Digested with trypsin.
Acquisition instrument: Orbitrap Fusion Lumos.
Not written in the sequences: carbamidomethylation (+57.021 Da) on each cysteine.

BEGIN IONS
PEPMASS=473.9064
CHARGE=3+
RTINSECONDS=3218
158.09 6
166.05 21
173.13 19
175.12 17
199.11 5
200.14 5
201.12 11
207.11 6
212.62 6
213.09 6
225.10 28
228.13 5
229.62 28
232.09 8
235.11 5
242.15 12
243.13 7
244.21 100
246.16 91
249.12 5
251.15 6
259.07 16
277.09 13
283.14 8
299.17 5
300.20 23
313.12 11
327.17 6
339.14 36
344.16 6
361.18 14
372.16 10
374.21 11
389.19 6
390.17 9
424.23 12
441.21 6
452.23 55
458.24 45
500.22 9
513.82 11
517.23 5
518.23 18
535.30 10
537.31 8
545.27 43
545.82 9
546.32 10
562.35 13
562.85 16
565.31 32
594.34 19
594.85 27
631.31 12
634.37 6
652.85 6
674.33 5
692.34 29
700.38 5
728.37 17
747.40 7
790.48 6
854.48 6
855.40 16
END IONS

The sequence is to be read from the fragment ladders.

Precursor neutral mass is 1418.697 Da (m/z 473.9064, charge state 3+).

y ladder, starting at 19.018 for water plus a proton, read from the C-terminus:
y1 175.12: +156.10 = R
y2 246.16: +71.04 = A
y3 361.18: +115.02 = D
y4 458.24: +97.06 = P
y5 545.27: +87.03 = S
y6 692.34: +147.07 = F
y7 855.40: +163.06 = Y
Last y -> MH+ (whole peptide): 564.30 = a gap, left open

b series, read from the N-terminus, beginning at a proton (1.007):
b2 225.10: +224.09 = perhaps H + S (order unknown)
b3 339.14: +114.04 = N
b4 452.23: +113.09 = L/I
b5 565.31: +113.08 = L/I
b6 728.37: +163.06 = Y

Together the steps give [gap 224.09]NLLYFSPDAR, with each open stretch written as its mass. Mass does not tell L from I, so L stands for either.

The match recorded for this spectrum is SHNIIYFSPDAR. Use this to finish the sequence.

- SH: calculated 224.091, observed 224.09
Calculated mass 1418.694 Da; observed 1418.697 Da.

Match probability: 99%
Marked peaks:
  158.09 y1-NH3
  175.12 y1
  200.14 int(NI-CO)
  207.11 int(FS-CO)
  213.09 int(PD)
  225.10 b2
  228.13 int(NI)
  229.62 y4(2+)
  235.11 int(FS)
  246.16 y2
  339.14 b3
  361.18 y3
  424.23 a4
  441.21 y4-NH3
  452.23 b4
  458.24 y4
  537.31 a5
  545.27 y5
  565.31 b5
  674.33 y6-H2O
  692.34 y6
  700.38 a6
  728.37 b6
  855.40 y7